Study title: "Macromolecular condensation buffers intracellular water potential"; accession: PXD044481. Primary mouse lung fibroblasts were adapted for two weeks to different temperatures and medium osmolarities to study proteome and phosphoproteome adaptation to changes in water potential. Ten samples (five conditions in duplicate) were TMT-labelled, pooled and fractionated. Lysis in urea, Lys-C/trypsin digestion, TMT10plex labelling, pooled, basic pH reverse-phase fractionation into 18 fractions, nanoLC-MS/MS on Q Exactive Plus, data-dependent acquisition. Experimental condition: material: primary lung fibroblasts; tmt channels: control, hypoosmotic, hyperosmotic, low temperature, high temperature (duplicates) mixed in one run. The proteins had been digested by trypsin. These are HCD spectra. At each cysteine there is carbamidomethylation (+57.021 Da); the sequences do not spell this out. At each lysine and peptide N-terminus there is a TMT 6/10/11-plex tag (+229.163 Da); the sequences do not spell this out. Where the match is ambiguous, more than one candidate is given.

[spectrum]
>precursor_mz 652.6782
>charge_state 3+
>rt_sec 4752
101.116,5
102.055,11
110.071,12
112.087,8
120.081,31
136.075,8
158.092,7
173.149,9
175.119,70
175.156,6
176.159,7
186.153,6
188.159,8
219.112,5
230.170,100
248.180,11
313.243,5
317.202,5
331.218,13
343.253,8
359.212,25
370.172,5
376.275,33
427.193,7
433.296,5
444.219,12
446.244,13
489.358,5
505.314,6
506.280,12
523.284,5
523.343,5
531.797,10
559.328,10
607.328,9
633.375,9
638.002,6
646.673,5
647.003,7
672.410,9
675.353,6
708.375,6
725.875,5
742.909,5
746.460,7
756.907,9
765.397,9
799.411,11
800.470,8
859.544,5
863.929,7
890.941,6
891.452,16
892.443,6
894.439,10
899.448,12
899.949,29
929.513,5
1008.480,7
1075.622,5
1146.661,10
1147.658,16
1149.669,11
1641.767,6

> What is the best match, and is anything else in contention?
EFTTGENFKGPDR (near certain, 99%)

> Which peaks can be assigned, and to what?
| m/z | ion |
|---|---|
| 102.055 | immonium E |
| 112.087 | immonium R-NH3 |
| 120.081 | immonium F |
| 158.092 | y1-NH3 |
| 175.119 | y1 |
| 230.170 | cleaved tag |
| 331.218 | a1 |
| 359.212 | b1 |
| 370.172 | y3-NH3 |
| 427.193 | y4-NH3 |
| 444.219 | y4 |
| 506.280 | b2 |
| 523.284 | y7-NH3^2 |
| 531.797 | y7^2 |
| 607.328 | b3 |
| 646.673 | parent-H2O^3 |
| 647.003 | parent-NH3^3 |
| 675.353 | y10^2 |
| 708.375 | b4 |
| 725.875 | y11^2 |
| 756.907 | b9^2 |
| 765.397 | b5 |
| 799.411 | y12^2 |
| 891.452 | b12^2 |
| 894.439 | b6 |
| 1008.480 | b7 |

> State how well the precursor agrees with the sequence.
Expected m/z 652.6791; deviation -1.4 ppm.